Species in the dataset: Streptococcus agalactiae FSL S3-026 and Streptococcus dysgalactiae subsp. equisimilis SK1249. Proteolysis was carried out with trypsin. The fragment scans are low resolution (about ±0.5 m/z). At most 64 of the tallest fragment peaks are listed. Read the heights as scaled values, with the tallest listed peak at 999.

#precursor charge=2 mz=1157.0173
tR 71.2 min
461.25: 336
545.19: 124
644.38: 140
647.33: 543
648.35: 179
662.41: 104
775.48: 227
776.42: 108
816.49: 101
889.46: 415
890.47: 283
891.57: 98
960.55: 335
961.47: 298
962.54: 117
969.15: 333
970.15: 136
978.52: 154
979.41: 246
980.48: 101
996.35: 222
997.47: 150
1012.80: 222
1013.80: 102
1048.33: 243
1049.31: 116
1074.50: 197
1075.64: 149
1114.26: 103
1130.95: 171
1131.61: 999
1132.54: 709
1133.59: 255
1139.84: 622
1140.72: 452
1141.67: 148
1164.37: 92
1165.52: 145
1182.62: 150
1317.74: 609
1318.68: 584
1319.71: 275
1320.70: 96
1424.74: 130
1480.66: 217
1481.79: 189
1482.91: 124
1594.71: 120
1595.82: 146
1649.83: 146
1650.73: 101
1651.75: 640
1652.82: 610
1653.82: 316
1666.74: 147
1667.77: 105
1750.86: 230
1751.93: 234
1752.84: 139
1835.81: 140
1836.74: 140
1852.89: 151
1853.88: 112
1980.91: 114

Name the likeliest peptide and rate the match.
SMASWVGNYWGNANQWGASAR [0.99]

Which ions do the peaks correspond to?
y5	461.25
b5-H2O	545.19
b6-H2O	644.38
y6	647.33
y6 iso1	648.35
b6	662.41
y7	775.48
y7 iso1	776.42
b8-NH3	816.49
y8	889.46
y8 iso1	890.47
y9	960.55
y17²⁺	969.15
b9-H2O	978.52
b9-NH3	979.41
b9-NH3 iso1	980.48
b9	996.35
b9 iso1	997.47
y18²⁺	1012.80
y10	1074.50
y10 iso1	1075.64
y11	1131.61
y11 iso1	1132.54
b10-NH3	1165.52
b10	1182.62
y12	1317.74
y12 iso1	1318.68
b13	1424.74
y13	1480.66
y13 iso1	1481.79
y14	1594.71
y14 iso1	1595.82
y15	1651.75
y15 iso1	1652.82
b15	1666.74
b15 iso1	1667.77
y16	1750.86
y16 iso1	1751.93
b16-NH3	1835.81
b16-NH3 iso1	1836.74
b16	1852.89
b16 iso1	1853.88
b18	1980.91

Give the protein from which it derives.
CHAP domain-containing protein (AX245_06090, A0A0E1EET6, Streptococcus agalactiae), residues 353 to 373 (not unique: other genes encoding it, 5).

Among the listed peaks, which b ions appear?
b6, b9, b10, b13, b15, b16 and b18.

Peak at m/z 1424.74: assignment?
What appears at m/z 1424.74 is b13, namely the first 13 residues (SMASWVGNYWGNA), charge 1+.